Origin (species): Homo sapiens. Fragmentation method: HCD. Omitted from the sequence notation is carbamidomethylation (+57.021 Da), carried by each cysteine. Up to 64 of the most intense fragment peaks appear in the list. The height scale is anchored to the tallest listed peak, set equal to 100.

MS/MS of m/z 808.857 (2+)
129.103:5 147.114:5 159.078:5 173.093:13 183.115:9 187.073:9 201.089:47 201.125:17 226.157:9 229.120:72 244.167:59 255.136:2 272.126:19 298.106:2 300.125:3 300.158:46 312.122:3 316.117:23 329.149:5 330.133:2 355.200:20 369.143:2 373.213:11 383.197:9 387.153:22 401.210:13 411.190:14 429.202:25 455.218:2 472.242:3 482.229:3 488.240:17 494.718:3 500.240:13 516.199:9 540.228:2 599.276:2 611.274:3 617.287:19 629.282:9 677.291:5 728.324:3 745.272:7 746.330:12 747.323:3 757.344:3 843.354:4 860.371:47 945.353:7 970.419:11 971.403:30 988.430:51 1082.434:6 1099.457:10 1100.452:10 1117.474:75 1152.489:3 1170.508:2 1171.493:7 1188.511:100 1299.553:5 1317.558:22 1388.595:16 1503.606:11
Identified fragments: y1-H2O = 129.10 | y1 = 147.11 | internal DA-CO = 159.08 | internal AE-CO = 173.09 | internal DA = 187.07 | internal AE = 201.09 | a2 = 201.13 | y2-H2O = 226.16 | b2 = 229.12 | y2 = 244.17 | internal AEA = 272.13 | internal DAE-H2O = 298.11 | b3 = 300.16 | internal EAE-H2O = 312.12 | internal DAE = 316.12 | internal AEQ = 329.15 | internal EAE = 330.13 | y3-H2O = 355.20 | y3 = 373.21 | internal DAEA = 387.15 | b4-H2O = 411.19 | b4 = 429.20 | a5 = 472.24 | b5-H2O = 482.23 | y4 = 488.24 | y8²⁺ = 494.72 | b5 = 500.24 | y5-H2O = 599.28 | b6-H2O = 611.27 | y5 = 617.29 | b6 = 629.28 | y6 = 746.33 | b7 = 757.34 | y7 = 860.37 | y8-H2O = 970.42 | y8-NH3 = 971.40 | y8 = 988.43 | y9-H2O = 1099.46 | y9-NH3 = 1100.45 | y9 = 1117.47 | y10-H2O = 1170.51 | y10-NH3 = 1171.49 | y10 = 1188.51 | y11-H2O = 1299.55 | y11 = 1317.56 | y12 = 1388.60
First choice: LDAEAEQNEEDEPK
Certainty: 99%
Modifications: none
Backbone bonds with an ion: 12 of 13
From protein: G protein-activated inward rectifier potassium channel 4 (KCNJ5, P48544)
Position in protein: 394-407
Precursor neutral mass: 1615.699 Da